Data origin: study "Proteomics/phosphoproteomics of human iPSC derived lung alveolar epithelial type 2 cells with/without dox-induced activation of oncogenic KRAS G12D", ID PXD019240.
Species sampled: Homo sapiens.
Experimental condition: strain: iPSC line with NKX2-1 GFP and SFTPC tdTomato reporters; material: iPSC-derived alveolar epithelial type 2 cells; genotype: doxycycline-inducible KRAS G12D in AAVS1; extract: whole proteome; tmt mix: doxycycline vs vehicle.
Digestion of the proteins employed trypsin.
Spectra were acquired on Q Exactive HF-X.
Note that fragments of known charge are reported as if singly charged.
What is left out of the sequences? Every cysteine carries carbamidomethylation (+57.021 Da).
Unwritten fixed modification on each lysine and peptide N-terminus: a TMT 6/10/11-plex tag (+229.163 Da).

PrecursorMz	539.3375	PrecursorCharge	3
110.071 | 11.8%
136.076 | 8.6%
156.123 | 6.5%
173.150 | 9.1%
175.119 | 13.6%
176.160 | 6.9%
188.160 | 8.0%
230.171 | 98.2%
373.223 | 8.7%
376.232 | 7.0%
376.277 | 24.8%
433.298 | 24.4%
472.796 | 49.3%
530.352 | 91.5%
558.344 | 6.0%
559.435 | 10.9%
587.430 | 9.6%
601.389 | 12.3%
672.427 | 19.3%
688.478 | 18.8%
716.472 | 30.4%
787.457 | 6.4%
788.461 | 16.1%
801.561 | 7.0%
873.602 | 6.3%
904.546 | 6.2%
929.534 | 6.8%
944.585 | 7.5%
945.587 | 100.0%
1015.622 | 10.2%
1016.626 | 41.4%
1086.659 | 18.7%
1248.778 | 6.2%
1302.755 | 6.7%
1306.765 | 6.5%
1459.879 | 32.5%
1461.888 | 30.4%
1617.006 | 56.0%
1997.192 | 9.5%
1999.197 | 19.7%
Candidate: KELDAAPGK
Estimated confidence: 0.99
Chemical formula: C64[13C]12H129N14[15N]3O20 | Precursor error: -0.4 ppm | Share of listed intensity explained: 51% | Backbone bonds with an ion: 8 of 8 | Organism: Homo sapiens | Precursor neutral mass: 1614.991 Da
Fragment annotation: cleaved tag 230.171; y(1) 376.277; y(2) 433.298; b(4)++ 472.796; y(3) 530.352; a(1) 559.435; b(1) 587.430; y(4) 601.389; y(5) 672.427; a(2) 688.478; b(2) 716.472; y(6) 787.457; a(3) 801.561; b(4) 944.585; b(5) 1015.622; b(6) 1086.659